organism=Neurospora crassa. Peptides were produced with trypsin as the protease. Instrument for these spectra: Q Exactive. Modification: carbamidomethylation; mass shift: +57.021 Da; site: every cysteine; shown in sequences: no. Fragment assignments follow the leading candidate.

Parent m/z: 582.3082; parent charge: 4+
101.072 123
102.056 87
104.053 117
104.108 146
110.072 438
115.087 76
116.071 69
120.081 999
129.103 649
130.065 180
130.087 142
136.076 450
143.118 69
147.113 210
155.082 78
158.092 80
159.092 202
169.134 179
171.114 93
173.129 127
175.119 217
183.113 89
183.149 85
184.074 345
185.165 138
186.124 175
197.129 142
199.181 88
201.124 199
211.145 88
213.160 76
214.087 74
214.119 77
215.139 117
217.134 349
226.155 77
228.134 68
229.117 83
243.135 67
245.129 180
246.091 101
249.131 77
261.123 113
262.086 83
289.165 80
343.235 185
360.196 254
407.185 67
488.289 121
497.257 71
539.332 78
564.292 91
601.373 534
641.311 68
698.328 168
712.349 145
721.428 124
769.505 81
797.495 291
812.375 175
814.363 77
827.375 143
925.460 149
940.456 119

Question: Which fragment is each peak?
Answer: y1 +R 175.119; y3 +GG 289.165; y4 +A 360.196; y5 +H 497.257; y5++ 249.131; y7 +GS 641.311; y8 +G 698.328; y9 +N 812.375; y10 +L 925.460; b2 +KP 226.155; b4 +YV 488.289; b5 +L 601.373; b7 +PV 797.495; y1-NH3 158.092; internal-PV-CO 169.134; internal-LP-CO 183.149; internal-VL-CO 185.165; internal-NV-CO 186.124; internal-PV 197.129; internal-LP 211.145; internal-VL 213.160; internal-NV 214.119; internal-PF-CO 217.134; internal-LN 228.134; internal-PF 245.129; internal-PY 261.123; internal-M(ox)N 262.086; immonium M 104.053; immonium H 110.072; immonium F 120.081; immonium Y 136.076

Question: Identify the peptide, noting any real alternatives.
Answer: KPYVLPVPFM(ox)NVLNGGSHAGGR (99%)

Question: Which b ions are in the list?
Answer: b2, b4, b5 and b7.

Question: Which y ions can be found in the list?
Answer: y1, y3, y4, y5, y7, y8, y9 and y10.

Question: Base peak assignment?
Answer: m/z 120.081 is identified as immonium F, representing the immonium ion of phenylalanine.